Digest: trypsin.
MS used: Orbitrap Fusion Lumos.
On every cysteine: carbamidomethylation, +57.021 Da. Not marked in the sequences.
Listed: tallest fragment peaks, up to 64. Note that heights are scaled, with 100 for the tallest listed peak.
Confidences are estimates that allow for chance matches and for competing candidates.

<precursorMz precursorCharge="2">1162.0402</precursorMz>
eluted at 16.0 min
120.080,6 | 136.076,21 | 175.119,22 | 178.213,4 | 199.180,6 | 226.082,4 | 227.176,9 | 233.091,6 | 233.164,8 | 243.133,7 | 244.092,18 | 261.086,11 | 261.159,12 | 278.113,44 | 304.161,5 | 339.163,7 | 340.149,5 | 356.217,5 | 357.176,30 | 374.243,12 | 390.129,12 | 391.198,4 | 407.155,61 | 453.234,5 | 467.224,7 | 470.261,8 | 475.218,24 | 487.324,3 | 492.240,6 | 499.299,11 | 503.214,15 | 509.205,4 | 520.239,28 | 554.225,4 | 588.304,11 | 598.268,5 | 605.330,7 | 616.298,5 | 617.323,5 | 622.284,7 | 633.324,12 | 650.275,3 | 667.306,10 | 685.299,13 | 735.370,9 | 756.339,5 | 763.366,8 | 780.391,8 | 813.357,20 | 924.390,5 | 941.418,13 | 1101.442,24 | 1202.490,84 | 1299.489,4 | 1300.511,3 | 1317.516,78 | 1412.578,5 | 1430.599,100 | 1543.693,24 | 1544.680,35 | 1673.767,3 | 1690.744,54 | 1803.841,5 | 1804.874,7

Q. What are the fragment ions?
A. 175.119 (y1 +R) | 304.161 (y2 +E) | 467.224 (y3 +Y) | 598.268 (y4 +M) | 685.299 (y5 +S) | 756.339 (y6 +A) | 813.357 (y7 +G) | 941.418 (y8 +Q) | 1101.442 (y9 +C) | 1202.490 (y10 +T) | 1317.516 (y11 +D) | 1430.599 (y12 +I) | 1543.693 (y13 +I) | 1690.744 (y14 +F) | 1803.841 (y15 +L) | 278.113 (b2 +YN) | 407.155 (b3 +E) | 520.239 (b4 +L) | 633.324 (b5 +L) | 780.391 (b6 +F) | 924.390 (y8-NH3) | 1412.578 (y12-H2O) | 261.086 (b2-NH3) | 390.129 (b3-NH3) | 503.214 (b4-NH3) | 616.298 (b5-NH3) | 763.366 (b6-NH3) | 605.330 (a5) | 199.180 (internal LL-CO) | 226.082 (internal NE-H2O) | 227.176 (internal LL) | 233.164 (internal LF-CO) | 243.133 (internal EL) | 244.092 (internal NE) | 261.159 (internal LF) | 356.217 (internal ELL) | 357.176 (internal NEL) | 374.243 (internal LLF) | 470.261 (internal NELL) | 487.324 (internal LLFI) | 120.080 (imm F) | 136.076 (imm Y)

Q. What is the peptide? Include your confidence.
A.
* YNELLFIIDTCQGASMYER (0.99)

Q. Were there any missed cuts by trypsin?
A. No, none.

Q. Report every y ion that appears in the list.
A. y1, y2, y3, y4, y5, y6, y7, y8, y9, y10, y11, y12, y13, y14 and y15.

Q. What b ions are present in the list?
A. b2, b3, b4, b5 and b6.

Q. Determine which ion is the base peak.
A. m/z 1430.599 represents y12, namely the last 12 residues (IDTCQGASMYER), charge 1+.